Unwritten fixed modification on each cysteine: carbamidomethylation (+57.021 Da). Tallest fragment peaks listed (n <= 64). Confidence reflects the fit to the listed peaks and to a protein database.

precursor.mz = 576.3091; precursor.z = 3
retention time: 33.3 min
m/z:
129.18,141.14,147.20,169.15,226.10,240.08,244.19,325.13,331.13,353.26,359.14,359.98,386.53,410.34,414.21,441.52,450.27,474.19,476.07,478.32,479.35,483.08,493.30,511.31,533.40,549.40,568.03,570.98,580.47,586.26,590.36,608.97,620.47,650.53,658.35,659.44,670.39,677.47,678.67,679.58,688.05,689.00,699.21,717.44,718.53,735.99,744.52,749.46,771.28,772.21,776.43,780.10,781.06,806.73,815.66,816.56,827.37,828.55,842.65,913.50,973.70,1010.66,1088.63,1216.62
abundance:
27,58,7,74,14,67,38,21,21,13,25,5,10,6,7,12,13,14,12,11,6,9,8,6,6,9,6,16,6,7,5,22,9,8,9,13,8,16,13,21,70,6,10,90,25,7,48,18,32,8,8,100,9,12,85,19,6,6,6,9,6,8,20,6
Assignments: y15^2 780.10; y7 717.44; y16^2 815.66; b2 169.15; y13^2 688.05; b3 240.08; a2 141.14; y14^2 744.52; y2 244.19; y1-H2O 129.18; y7 M+1 718.53; y7^2 359.14; y11^2 608.97; y3 331.13; y10 1088.63; y2-H2O 226.10; y12^2 659.44; b4 353.26; y4 478.32; b14^2 699.21; y6 620.47; y5 549.40; b6-H2O 493.30; y12-H2O^2 650.53; b10 1010.66; y1 147.20; y9 973.70; y8-NH3 828.55; y11 1216.62; b5 410.34; b6 511.31
Rank 1: PAALGTKDQQPAAFSPK 99%
Modified residues: none
Elemental formula: C77H123N21O24
Error: +0.3 ppm
Peptide ends: one end was not made by the enzyme
Order not fixed by the main ion series: none

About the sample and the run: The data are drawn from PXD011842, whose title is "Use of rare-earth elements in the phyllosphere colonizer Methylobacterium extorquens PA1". The sample was taken from Methylorubrum extorquens PA1. The sample: strain: PA1; material: bacterial cells; setting: in planta (Arabidopsis thaliana phyllosphere). Protease: trypsin. The instrument in this experiment was Orbitrap Fusion; ions were fragmented by HCD. Expect fragment mass errors of up to 0.5 m/z.